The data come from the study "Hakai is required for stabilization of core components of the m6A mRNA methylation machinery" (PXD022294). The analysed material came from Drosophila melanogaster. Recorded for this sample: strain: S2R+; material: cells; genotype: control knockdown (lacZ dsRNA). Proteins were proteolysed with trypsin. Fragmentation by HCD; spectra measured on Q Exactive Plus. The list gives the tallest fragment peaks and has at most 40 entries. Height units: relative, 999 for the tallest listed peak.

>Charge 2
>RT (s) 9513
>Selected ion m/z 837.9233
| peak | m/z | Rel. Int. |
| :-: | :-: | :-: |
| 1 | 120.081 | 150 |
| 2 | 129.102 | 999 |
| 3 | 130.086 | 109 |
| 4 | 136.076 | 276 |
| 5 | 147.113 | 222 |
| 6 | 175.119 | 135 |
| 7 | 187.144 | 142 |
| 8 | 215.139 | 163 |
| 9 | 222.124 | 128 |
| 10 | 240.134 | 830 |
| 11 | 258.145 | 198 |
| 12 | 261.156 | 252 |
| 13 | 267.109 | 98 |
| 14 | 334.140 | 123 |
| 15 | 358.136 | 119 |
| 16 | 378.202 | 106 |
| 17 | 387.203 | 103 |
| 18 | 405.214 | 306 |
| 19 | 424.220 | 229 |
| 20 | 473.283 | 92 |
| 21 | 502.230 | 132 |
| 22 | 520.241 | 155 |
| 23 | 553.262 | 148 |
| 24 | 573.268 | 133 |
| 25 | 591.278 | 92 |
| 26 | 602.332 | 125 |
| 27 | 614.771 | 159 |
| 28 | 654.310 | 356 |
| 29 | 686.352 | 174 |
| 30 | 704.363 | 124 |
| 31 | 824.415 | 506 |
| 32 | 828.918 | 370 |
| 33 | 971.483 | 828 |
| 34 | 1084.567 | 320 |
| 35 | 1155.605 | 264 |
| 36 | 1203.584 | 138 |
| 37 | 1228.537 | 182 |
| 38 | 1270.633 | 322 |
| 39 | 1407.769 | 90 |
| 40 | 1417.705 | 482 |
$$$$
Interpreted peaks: 147.113 is y1 +K, 261.156 is y2 +N, 424.220 is y3 +Y, 553.262 is y4 +E, 654.310 is y5 +T, 824.415 is y7 +GI, 971.483 is y8 +F, 1084.567 is y9 +I, 1155.605 is y10 +A, 1270.633 is y11 +D, 1417.705 is y12 +F, 258.145 is b2 +EK, 405.214 is b3 +F, 520.241 is b4 +D, 591.278 is b5 +A, 704.363 is b6 +I, 129.102 is y1-H2O, 130.086 is y1-NH3, 240.134 is b2-H2O, 387.203 is b3-H2O, 502.230 is b4-H2O, 573.268 is b5-H2O, 686.352 is b6-H2O, 828.918 is precursor-H2O^2, 187.144 is internal IT-CO, 215.139 is internal IT, 334.140 is internal FDA, 120.081 is immonium F, 136.076 is immonium Y
Ranked matches: {"EKFDAIFGITEYNK": "99%"}
Matched intensity: 86% | Bond coverage: 11 of 13 | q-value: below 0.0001 | Observed mass: 1673.832 Da